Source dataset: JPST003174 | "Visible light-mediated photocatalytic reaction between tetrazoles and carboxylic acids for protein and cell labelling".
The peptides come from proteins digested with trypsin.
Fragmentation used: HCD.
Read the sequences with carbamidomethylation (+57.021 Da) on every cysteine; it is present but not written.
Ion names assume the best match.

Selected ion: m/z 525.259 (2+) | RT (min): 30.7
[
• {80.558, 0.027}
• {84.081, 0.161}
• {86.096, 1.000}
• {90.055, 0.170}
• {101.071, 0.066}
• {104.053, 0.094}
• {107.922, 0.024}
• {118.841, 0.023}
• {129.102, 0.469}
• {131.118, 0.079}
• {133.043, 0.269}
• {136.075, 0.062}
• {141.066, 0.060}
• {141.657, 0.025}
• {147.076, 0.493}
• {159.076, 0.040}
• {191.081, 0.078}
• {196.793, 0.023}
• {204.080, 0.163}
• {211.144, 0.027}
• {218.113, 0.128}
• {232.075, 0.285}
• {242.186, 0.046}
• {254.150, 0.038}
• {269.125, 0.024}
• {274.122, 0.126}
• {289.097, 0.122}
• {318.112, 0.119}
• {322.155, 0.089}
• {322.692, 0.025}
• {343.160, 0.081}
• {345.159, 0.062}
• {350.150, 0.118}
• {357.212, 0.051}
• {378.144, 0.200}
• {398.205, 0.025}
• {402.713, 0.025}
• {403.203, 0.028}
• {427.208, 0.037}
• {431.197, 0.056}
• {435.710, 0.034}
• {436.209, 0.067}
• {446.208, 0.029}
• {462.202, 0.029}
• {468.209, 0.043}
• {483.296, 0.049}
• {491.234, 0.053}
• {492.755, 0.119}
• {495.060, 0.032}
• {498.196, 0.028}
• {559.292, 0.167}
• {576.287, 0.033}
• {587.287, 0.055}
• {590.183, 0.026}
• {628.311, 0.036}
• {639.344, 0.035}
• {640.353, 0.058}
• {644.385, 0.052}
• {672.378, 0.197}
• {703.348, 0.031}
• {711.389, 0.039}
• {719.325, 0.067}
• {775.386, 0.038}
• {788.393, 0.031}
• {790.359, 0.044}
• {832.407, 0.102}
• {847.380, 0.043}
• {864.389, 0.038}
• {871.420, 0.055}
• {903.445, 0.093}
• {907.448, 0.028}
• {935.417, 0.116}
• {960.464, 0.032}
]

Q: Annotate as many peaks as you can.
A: 90.055 [y1], 147.076 [y2], 218.113 [y3], 378.144 [y4], 491.234 [y5], 242.186 [b2], 357.212 [b3], 559.292 [b5], 672.378 [b6], 832.407 [b7], 903.445 [b8], 960.464 [b9], 204.080 [internal-CA-28], 232.075 [internal-CA], 274.122 [internal-IC], 289.097 [internal-CAG], 318.112 [internal-DAM], 345.159 [internal-ICA], 431.197 [internal-DAMI], 446.208 [internal-KDAM], 84.081 [immonium K-17], 86.096 [immonium L/I], 104.053 [immonium M], 133.043 [immonium C(cam)]

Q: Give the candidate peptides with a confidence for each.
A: IKDAMICAGA
Est. probability: 0.99

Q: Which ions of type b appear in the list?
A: b2, b3, b5, b6, b7, b8 and b9.